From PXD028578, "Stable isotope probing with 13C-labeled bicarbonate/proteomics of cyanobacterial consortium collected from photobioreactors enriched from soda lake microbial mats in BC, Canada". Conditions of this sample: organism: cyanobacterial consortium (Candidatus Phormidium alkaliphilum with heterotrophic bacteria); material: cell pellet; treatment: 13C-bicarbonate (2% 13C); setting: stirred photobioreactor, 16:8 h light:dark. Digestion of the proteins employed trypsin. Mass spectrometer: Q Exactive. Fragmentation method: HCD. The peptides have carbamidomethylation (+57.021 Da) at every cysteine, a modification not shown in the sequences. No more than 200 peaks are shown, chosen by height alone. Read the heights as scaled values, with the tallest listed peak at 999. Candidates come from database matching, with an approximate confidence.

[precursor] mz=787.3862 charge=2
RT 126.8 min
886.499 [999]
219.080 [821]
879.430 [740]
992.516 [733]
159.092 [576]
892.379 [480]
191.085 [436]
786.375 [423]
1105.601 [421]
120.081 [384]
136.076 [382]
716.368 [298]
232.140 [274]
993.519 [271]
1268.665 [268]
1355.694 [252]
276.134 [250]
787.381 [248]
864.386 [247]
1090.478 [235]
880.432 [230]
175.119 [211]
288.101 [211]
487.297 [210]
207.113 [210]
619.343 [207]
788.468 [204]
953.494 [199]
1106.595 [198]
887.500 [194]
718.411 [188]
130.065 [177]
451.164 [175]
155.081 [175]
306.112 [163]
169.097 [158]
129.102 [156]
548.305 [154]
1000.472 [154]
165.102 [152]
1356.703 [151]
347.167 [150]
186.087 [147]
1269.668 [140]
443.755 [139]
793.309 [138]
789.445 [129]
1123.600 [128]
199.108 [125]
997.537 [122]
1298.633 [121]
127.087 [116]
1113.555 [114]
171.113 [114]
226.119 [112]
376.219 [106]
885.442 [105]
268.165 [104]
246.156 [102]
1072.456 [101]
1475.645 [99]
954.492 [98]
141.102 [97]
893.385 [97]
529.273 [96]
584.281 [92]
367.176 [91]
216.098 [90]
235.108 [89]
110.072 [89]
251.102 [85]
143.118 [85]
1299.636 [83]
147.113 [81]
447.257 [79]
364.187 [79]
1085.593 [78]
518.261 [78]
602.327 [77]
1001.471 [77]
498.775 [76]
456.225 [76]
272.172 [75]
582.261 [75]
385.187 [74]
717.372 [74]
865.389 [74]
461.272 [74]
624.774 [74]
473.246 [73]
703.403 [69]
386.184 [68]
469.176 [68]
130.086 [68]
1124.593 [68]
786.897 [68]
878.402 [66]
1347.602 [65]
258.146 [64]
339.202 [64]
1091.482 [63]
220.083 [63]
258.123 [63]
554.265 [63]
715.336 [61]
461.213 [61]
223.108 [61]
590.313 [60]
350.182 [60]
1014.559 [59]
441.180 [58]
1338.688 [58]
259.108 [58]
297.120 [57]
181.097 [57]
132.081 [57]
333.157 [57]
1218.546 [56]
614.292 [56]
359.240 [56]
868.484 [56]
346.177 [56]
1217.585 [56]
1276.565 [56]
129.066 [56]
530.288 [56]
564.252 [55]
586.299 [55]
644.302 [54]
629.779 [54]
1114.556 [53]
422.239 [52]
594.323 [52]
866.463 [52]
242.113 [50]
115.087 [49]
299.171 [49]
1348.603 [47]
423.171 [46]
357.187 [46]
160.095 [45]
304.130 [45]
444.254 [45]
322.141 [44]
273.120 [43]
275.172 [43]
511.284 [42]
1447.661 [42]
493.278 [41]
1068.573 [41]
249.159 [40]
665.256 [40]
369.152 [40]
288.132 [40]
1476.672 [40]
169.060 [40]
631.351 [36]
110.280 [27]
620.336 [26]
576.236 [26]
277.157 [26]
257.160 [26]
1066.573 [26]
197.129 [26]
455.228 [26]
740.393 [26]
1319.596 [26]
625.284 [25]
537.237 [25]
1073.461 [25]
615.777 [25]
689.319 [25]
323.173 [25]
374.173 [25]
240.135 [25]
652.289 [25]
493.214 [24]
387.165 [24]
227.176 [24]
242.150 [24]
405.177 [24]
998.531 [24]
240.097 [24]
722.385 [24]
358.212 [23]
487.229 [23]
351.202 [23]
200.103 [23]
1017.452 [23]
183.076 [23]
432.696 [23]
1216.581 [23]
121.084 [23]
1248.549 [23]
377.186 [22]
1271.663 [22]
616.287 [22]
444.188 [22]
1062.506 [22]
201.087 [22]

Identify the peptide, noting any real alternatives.
M[Oxidation]ASYLLYNDQLAR [99%]

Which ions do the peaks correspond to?
136.076 [immonium Y], 155.081 [b2-CH4SO+], 175.119 [y1+], 191.085 [a2+], 219.080 [b2+], 220.083 [b2+ iso1], 242.113 [b3-CH4SO+], 246.156 [y2+], 288.101 [b3-H2O+], 304.130 [int ASY-H2O], 306.112 [b3+], 322.141 [int ASY], 346.177 [int SYL-H2O], 359.240 [y3+], 364.187 [int SYL], 405.177 [b4-CH4SO+], 441.180 [a4+], 451.164 [b4-H2O+], 469.176 [b4+], 487.297 [y4+], 518.261 [b5-CH4SO+], 554.265 [a5+], 564.252 [b5-H2O+], 582.261 [b5+], 602.327 [y5+], 716.368 [y6+], 717.372 [y6+ iso1], 879.430 [y7+], 880.432 [y7+ iso1], 992.516 [y8+], 993.519 [y8+ iso1], 1105.601 [y9+], 1106.595 [y9+ iso1], 1268.665 [y10+], 1269.668 [y10+ iso1], 1355.694 [y11+], 1356.703 [y11+ iso1]

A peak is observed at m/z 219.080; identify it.
At m/z 219.080: b2+, corresponding to the first 2 residues (MA), charge 1+.

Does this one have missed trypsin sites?
No site was missed.